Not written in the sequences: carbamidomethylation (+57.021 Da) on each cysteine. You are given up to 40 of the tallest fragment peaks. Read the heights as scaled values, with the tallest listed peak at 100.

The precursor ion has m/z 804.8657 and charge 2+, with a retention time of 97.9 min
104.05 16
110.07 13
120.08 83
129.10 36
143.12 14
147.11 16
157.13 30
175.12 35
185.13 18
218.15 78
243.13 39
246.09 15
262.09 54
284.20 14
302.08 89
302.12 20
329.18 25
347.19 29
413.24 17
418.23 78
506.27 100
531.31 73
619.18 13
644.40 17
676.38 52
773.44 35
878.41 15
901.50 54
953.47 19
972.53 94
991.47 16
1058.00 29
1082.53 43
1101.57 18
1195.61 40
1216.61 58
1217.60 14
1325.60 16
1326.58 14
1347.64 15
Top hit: GGM(ox)MDEAQEILAEAK - 90%; else GGMM(ox)DEAQEILAEAK - 10%
Mods: oxidation on M3; Elemental formula: C65H109N17O26S2; Monoisotopic mass: 1607.7171 Da; Intensity explained: 55%; Bond coverage: 12 of 14; Measured neutral mass: 1607.717 Da; Stretches of unproven order: G1-M3
Marked peaks under the best match:
* 972.53 = y9
* 418.23 = y4
* 218.15 = y2
* 531.31 = y5
* 1216.61 = y11
* 901.50 = y8
* 262.09 = b3
* 243.13 = int. EI
* 129.10 = y1-H2O
* 773.44 = y7
* 157.13 = int. LA-CO
* 347.19 = y3
* 329.18 = y3-H2O
* 1101.57 = y10
* 185.13 = int. LA
* 644.40 = y6
* 147.11 = y1
* 104.05 = immonium M
* 1347.64 = y12
* 619.18 = b6-H2O

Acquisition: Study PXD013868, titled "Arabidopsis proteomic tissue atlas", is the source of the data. Source organism: Arabidopsis thaliana. The sample: strain: Columbia-0; genotype: wild type. Protease for the digest: trypsin. Setup: Q Exactive HF, HCD.